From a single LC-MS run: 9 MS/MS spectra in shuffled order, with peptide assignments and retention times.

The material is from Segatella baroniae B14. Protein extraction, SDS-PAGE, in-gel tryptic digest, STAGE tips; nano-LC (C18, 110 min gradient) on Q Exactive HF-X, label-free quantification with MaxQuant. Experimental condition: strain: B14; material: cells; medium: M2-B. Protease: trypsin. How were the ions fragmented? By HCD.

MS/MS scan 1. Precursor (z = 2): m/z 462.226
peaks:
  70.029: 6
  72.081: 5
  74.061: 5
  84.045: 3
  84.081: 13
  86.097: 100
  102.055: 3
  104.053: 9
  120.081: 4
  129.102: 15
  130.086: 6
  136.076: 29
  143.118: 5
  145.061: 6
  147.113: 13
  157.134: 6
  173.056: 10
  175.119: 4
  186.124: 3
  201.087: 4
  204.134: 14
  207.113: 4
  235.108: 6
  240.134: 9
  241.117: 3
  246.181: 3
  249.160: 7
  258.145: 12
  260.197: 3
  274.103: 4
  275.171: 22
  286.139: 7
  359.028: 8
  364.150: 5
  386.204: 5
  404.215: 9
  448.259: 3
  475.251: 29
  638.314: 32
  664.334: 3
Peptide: N[+0.9840]GLYAEAGK (secure, 98%)
Fragment ions: 86.10 [L/I immonium], 638.31 [y6+], 475.25 [y5+], 136.08 [Y immonium], 275.17 [y3+], 129.10 [y1-H2O+], 204.13 [y2+], 84.08 [K-NH3 immonium], 147.11 [y1+], 258.15 [a3+], 173.06 [b2+], 404.22 [y4+], 286.14 [b3+], 145.06 [a2+], 130.09 [y1-NH3+], 235.11 [int(YA)], 386.20 [y4-H2O+], 364.15 [int(YAE)], 207.11 [int(YA-CO)], 201.09 [int(AE)], 186.12 [y2-H2O+], 84.05 [E-H2O immonium], 102.06 [E immonium]
Retention time: 38.1 min

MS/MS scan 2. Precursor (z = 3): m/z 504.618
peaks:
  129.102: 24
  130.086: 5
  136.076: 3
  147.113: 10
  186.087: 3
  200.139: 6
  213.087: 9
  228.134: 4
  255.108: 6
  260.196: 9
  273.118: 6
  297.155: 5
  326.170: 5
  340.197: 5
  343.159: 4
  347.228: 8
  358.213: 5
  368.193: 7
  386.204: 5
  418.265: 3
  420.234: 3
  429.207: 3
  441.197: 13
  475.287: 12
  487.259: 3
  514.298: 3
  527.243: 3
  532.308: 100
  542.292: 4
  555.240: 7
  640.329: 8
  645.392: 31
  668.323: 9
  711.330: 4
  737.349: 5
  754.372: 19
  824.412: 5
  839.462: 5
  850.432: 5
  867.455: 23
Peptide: AKPDIDGGLIGGASLK (secure, 99%)
Fragment ions: 532.31 [y6+], 645.39 [y7+], 129.10 [y1-H2O+], 867.46 [b9+], 754.37 [b8+], 441.20 [int(PDID)], 475.29 [y5+], 147.11 [y1+], 213.09 [int(PD)], 260.20 [y2+], 347.23 [y3+], 640.33 [b6+], 555.24 [int(PDIDGG)], 273.12 [int(GGAS)], 200.14 [b2+], 839.46 [a9+], 326.17 [int(PDI)], 737.35 [b8-NH3+], 130.09 [y1-NH3+], 850.43 [b9-NH3+], 228.13 [int(GGL)], 343.16 [int(IDGG)], 418.27 [y4+], 514.30 [y6-H2O+], 186.09 [int(GGA)]
Retention time: 55.5 min

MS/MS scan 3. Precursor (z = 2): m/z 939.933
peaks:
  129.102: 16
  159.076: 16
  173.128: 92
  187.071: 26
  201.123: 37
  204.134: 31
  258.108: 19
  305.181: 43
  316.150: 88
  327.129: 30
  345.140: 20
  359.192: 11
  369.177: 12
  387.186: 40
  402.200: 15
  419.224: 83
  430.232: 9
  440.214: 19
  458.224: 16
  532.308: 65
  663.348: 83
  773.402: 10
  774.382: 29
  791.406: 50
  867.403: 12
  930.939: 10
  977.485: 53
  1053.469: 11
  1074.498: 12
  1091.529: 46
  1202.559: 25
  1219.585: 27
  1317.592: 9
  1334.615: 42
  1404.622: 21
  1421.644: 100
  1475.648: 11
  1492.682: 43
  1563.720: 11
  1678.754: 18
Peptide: SIDAASDQNWQMLNTGK (secure, 99%)
Fragment ions: 1421.64 [y12+], 173.13 [a2+], 316.15 [b3+], 663.35 [y6+], 419.22 [y4+], 532.31 [y5+], 977.49 [y8+], 791.41 [y7+], 1091.53 [y9+], 1492.68 [y13+], 305.18 [y3+], 1334.62 [y11+], 387.19 [b4+], 201.12 [b2+], 204.13 [y2+], 774.38 [y7-NH3+], 1219.59 [y10+], 187.07 [int(DA)], 1202.56 [y10-NH3+], 1404.62 [y12-NH3+], 345.14 [int(DAAS)], 440.21 [b5-H2O+], 258.11 [int(DAA)], 1678.75 [y15+], 458.22 [b5+], 159.08 [int(AS)], 129.10 [y1-H2O+], 402.20 [y4-NH3+], 1074.50 [y9-NH3+], 369.18 [b4-H2O+], 1475.65 [y13-NH3+], 1563.72 [y14+], 359.19 [a4+], 773.40 [y7-H2O+], 430.23 [a5+], 1317.59 [y11-NH3+]
Retention time: 59.5 min

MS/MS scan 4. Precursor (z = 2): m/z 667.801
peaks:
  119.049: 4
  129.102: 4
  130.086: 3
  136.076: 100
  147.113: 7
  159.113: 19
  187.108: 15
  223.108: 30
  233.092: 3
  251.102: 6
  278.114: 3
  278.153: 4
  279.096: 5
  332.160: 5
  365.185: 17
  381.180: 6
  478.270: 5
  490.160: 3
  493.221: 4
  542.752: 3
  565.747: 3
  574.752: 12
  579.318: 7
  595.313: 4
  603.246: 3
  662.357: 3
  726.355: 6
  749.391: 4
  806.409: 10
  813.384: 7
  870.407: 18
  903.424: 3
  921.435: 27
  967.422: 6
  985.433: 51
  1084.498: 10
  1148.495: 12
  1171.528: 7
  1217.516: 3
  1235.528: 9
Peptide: VSYN[+0.9840]GSM[+15.9949]TISMK (secure, 99%)
Fragment ions: 136.08 [Y immonium], 985.43 [y9+], 223.11 [int(SY-CO)], 921.44 [y9-CH4SO+], 159.11 [a2+], 870.41 [y8+], 365.19 [y3+], 187.11 [b2+], 1148.50 [y10+], 574.75 [y10++], 806.41 [y8-CH4SO+], 1084.50 [y10-CH4SO+], 1235.53 [y11+], 147.11 [y1+], 813.38 [y7+], 579.32 [y5+], 1171.53 [y11-CH4SO+], 726.36 [y6+], 251.10 [int(SY)], 967.42 [y9-H2O+], 332.16 [b3-H2O+], 279.10 [int(YN[+0.9840])], 478.27 [y4+], 749.39 [y7-CH4SO+], 278.15 [y2+], 129.10 [y1-H2O+], 493.22 [y9++], 662.36 [y6-CH4SO+], 130.09 [y1-NH3+], 565.75 [y10-H2O++], 233.09 [int(SY-H2O)], 1217.52 [y11-H2O+], 542.75 [y10-CH4SO++]
Retention time: 46.3 min

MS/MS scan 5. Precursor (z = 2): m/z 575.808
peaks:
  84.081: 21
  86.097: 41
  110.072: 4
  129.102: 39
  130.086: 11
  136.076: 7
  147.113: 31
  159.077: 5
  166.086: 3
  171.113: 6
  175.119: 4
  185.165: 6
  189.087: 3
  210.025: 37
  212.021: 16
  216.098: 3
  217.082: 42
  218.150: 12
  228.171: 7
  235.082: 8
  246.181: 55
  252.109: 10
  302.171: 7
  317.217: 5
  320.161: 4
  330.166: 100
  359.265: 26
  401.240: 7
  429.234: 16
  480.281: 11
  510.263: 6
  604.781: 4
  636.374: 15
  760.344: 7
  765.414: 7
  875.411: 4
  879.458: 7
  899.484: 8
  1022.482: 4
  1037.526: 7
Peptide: LGTNEGVYVAK (secure, 99%)
Fragment ions: 86.10 [L/I immonium], 129.10 [y1-H2O+], 147.11 [y1+], 84.08 [K-NH3 immonium], 636.37 [y6+], 218.15 [y2+], 130.09 [y1-NH3+], 480.28 [y4+], 136.08 [Y immonium], 765.41 [y7+], 1037.53 [y10+], 879.46 [y8+], 171.11 [b2+], 510.26 [y10-H2O++], 317.22 [y3+], 320.16 [int(GVY)]
Retention time: 41.7 min

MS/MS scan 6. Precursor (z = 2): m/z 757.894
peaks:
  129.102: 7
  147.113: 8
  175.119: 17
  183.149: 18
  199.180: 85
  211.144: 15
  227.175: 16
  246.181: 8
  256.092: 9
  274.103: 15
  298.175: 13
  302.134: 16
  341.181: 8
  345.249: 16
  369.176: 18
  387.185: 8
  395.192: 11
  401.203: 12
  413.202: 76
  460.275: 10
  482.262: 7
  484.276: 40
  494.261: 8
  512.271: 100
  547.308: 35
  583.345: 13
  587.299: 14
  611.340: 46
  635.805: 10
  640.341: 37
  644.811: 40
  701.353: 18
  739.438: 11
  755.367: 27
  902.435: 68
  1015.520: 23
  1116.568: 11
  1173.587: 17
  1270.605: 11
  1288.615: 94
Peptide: LIN[+0.9840]GTIFDSSYKR (secure, 99%)
Fragment ions: 1288.62 [y11+], 199.18 [a2+], 902.44 [y7+], 644.81 [y11++], 640.34 [y5+], 755.37 [y6+], 1015.52 [y8+], 701.35 [y12++], 175.12 [y1+], 1173.59 [y10+], 227.18 [b2+], 274.10 [int(N[+0.9840]GT)], 587.30 [y10++], 1116.57 [y9+], 1270.61 [y11-H2O+], 635.81 [y11-H2O++], 256.09 [int(N[+0.9840]GT-H2O)], 387.19 [int(IN[+0.9840]GT)], 482.26 [b5-H2O+]
Retention time: 59.1 min

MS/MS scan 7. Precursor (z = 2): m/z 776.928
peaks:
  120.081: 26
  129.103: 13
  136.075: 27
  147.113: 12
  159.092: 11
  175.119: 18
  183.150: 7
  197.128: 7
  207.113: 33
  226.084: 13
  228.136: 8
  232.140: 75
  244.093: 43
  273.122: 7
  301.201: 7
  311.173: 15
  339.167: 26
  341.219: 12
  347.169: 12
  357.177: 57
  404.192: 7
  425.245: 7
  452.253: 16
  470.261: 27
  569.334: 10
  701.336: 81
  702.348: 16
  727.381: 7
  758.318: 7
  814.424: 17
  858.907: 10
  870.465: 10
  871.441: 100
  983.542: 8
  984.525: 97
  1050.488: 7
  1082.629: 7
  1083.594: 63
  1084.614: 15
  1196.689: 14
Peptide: ENLLVLGLPAWN[+0.9840]GR (secure, 99%)
Fragment ions: 871.44 [y8+], 984.53 [y9+], 701.34 [y6+], 232.14 [y2+], 1083.59 [y10+], 357.18 [b3+], 244.09 [b2+], 470.26 [b4+], 339.17 [b3-H2O+], 175.12 [y1+], 814.42 [y7+], 452.25 [b4-H2O+], 1196.69 [y11+], 226.08 [b2-H2O+], 341.22 [int(NLL)], 347.17 [y3+], 159.09 [W immonium], 569.33 [b5+], 228.14 [int(NL)]
Retention time: 83.7 min

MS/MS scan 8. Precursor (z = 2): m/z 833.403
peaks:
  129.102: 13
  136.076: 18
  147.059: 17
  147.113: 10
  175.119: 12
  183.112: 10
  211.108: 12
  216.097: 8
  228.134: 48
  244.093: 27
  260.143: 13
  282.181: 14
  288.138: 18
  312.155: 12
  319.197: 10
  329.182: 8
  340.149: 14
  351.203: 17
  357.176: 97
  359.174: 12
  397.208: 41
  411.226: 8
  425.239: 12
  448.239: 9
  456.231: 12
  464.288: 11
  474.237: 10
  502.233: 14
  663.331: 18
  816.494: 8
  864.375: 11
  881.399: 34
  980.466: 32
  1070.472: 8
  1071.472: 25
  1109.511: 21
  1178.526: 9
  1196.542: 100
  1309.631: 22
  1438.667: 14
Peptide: INEISEVW[+31.9898]SQETAK (probable, 90%)
Fragment ions: 1196.54 [y10+], 357.18 [b3+], 228.13 [b2+], 881.40 [y7+], 980.47 [y8+], 244.09 [int(NE)], 1309.63 [y11+], 1109.51 [y9+], 663.33 [y6+], 340.15 [b3-NH3+], 1438.67 [y12+], 129.10 [y1-H2O+], 211.11 [b2-NH3+], 864.38 [y7-NH3+], 147.11 [y1+], 319.20 [y3+], 1178.53 [y10-H2O+], 448.24 [y4+], 216.10 [int(SQ)], 329.18 [a3+]
Retention time: 58.0 min

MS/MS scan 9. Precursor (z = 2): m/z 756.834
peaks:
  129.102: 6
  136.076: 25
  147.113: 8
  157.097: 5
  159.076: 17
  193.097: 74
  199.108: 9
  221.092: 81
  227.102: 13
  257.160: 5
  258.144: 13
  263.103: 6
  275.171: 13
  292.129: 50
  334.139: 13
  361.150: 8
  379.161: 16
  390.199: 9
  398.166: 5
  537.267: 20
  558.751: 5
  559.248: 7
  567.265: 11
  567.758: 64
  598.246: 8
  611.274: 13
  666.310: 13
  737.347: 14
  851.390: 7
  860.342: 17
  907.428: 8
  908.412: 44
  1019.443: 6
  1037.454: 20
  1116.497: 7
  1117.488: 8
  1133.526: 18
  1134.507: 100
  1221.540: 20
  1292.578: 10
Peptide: GYASPEGNAEFN[+0.9840]QK (secure, 99%)
Fragment ions: 1134.51 [y10+], 221.09 [b2+], 193.10 [a2+], 567.76 [y10++], 292.13 [b3+], 908.41 [y8+], 136.08 [Y immonium], 1037.45 [y9+], 1221.54 [y11+], 537.27 [y4+], 159.08 [int(AS)], 379.16 [b4+], 737.35 [y6+], 666.31 [y5+], 611.27 [y11++], 258.14 [y2-NH3+], 227.10 [int(PE)], 275.17 [y2+], 1292.58 [y12+], 199.11 [int(PE-CO)], 390.20 [y3+], 1117.49 [y10-NH3+], 361.15 [b4-H2O+], 598.25 [int(PEGNAE)], 147.11 [y1+], 1116.50 [y10-H2O+], 851.39 [y7+], 559.25 [y10-NH3++], 1019.44 [y9-H2O+], 129.10 [y1-H2O+], 263.10 [int(FN[+0.9840])], 398.17 [int(PEGN)], 558.75 [y10-H2O++], 257.16 [y2-H2O+]
Retention time: 42.2 min